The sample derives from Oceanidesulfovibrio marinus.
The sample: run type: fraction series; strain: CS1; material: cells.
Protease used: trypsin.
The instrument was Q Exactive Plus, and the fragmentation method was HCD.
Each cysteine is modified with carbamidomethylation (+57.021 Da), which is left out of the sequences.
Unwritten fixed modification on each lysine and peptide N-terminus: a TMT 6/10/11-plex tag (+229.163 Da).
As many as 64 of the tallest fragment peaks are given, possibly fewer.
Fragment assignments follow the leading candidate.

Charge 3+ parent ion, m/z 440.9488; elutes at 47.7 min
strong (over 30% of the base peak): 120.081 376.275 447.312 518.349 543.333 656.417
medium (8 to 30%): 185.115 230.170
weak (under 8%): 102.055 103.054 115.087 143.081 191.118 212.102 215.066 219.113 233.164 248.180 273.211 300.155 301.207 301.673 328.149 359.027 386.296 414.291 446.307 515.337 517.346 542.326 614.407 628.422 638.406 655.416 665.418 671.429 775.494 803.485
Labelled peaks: 376.275 -> y1 | 447.312 -> y2 | 518.349 -> y3 | 665.418 -> y4 | 301.207 -> b1 | 414.291 -> b2 | 543.333 -> b3 | 656.417 -> b4 | 803.485 -> b5 | 638.406 -> b4-H2O | 273.211 -> a1 | 386.296 -> a2 | 515.337 -> a3 | 628.422 -> a4 | 775.494 -> a5 | 115.087 -> int(AA-CO) | 143.081 -> int(AA) | 191.118 -> int(FA-CO) | 219.113 -> int(FA) | 102.055 -> immonium E | 120.081 -> immonium F | 230.170 -> whole tag
Likeliest peptide: ALELFAAK
Probability: 99%
Could also be: none in contention
Mods: only the fixed ones
Monoisotopic mass: 1319.8219 Da
Precursor error: +2.0 ppm
Intensity explained: 90%
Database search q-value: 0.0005
Organism: Oceanidesulfovibrio marinus
Observed mass: 1319.825 Da
Stretches of unproven order: none